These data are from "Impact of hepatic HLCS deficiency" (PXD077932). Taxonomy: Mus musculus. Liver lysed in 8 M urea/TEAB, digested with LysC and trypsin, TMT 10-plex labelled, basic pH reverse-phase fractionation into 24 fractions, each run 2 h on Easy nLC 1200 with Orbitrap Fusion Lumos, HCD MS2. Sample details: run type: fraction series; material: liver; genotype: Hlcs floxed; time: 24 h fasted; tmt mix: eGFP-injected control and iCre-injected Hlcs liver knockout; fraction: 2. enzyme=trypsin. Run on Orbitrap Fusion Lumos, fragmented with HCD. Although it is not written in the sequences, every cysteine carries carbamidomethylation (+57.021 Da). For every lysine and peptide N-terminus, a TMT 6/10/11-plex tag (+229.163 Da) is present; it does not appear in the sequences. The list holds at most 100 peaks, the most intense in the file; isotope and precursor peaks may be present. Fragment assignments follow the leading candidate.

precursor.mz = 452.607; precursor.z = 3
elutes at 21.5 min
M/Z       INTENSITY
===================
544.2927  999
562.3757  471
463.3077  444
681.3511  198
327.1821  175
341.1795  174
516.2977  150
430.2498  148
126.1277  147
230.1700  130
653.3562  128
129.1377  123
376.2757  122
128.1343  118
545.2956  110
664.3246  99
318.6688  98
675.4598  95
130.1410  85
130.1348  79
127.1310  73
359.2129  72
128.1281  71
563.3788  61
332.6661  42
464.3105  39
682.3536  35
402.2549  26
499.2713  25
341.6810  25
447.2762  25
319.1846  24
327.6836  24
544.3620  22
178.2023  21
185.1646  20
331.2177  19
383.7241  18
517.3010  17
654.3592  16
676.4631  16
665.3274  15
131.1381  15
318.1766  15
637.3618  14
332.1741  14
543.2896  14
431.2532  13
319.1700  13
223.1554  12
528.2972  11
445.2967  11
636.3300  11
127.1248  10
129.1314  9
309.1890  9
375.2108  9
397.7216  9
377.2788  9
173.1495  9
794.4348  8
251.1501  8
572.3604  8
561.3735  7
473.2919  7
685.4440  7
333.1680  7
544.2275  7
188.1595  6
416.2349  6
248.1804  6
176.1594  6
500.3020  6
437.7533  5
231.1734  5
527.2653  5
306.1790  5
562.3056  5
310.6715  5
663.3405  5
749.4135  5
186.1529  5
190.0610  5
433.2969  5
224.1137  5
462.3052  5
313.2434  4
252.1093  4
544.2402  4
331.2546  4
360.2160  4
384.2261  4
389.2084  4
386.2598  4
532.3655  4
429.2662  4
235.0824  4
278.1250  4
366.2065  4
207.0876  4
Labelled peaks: 376.28: y1; 463.31: y2; 562.38: y3; 675.46: y4; 359.21: b1; 430.25: b2; 544.29: b3; 681.35: b4; 341.18: b4²⁺; 794.43: b5; 397.72: b5²⁺; 445.30: y2-H2O; 223.16: y2-H2O²⁺; 544.36: y3-H2O; 527.27: b3-NH3; 663.34: b4-H2O; 664.32: b4-NH3; 332.17: b4-H2O²⁺; 332.67: b4-NH3²⁺; 389.21: b5-NH3²⁺; 331.22: a1; 402.25: a2; 516.30: a3; 653.36: a4; 224.11: internal NH-CO; 251.15: internal HL; 252.11: internal NH; 230.17: tag ion; 126.13: tag reporter; 127.12: tag reporter; 127.13: tag reporter; 128.13: tag reporter; 128.13: tag reporter; 129.13: tag reporter; 129.14: tag reporter; 130.13: tag reporter; 130.14: tag reporter; 131.14: tag reporter; 231.17: tag ion isotope; 333.17: b4-NH3²⁺ isotope; 341.68: b4²⁺ isotope; 360.22: b1 isotope; 377.28: y1 isotope; 431.25: b2 isotope; 464.31: y2 isotope; 517.30: a3 isotope; 545.30: b3 isotope; 563.38: y3 isotope; 654.36: a4 isotope; 665.33: b4-NH3 isotope; 676.46: y4 isotope; 682.35: b4 isotope
Candidates: {"EANHLVSK": 0.99}
Modifications: only the fixed ones
Formula: C54[13C]8H104N14[15N]2O17
Calculated mass: 1354.7974 Da
Cleavages seen: 7 of 7
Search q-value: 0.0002
Species: Mus musculus
Order taken from the database: none